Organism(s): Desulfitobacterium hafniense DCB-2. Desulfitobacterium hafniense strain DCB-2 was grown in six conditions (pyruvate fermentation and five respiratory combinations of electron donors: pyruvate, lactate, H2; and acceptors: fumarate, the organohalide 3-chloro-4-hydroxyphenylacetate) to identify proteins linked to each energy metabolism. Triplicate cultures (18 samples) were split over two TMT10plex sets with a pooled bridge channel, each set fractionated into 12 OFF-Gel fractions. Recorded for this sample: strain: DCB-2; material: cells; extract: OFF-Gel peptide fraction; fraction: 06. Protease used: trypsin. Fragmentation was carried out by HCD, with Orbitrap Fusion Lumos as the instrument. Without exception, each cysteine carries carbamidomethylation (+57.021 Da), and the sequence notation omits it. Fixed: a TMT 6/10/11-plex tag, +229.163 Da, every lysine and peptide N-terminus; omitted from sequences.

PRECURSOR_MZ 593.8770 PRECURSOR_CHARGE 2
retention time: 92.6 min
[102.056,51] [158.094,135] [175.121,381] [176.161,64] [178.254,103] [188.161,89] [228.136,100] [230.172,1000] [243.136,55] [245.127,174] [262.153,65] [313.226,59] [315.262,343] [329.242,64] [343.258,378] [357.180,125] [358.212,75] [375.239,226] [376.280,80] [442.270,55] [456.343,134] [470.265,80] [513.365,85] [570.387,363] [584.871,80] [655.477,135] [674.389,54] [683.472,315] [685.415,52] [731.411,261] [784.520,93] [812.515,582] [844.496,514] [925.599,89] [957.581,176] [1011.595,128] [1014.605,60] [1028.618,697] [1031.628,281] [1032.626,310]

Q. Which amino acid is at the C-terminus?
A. Arginine, i.e. R.

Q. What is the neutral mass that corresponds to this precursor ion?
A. Applying (m/z − 1.00728) × 2 yields 1185.739 Da.

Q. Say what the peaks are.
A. [(175.12, "y1"), (262.15, "y2"), (375.24, "y3"), (674.39, "y6"), (731.41, "y7"), (844.50, "y8"), (343.26, "b1"), (456.34, "b2"), (513.37, "b3"), (570.39, "b4"), (683.47, "b5"), (812.52, "b6"), (925.60, "b7"), (158.09, "y1-NH3"), (245.13, "y2-NH3"), (358.21, "y3-NH3"), (315.26, "a1"), (655.48, "a5"), (784.52, "a6"), (584.87, "p-H2O++"), (228.14, "IGG internal"), (243.14, "LE internal"), (357.18, "GGLE internal"), (102.06, "immonium E"), (230.17, "cleaved tag")]

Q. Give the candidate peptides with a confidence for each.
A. IIGGLELSR - high, 99%

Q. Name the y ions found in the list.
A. y1, y2, y3, y6, y7 and y8.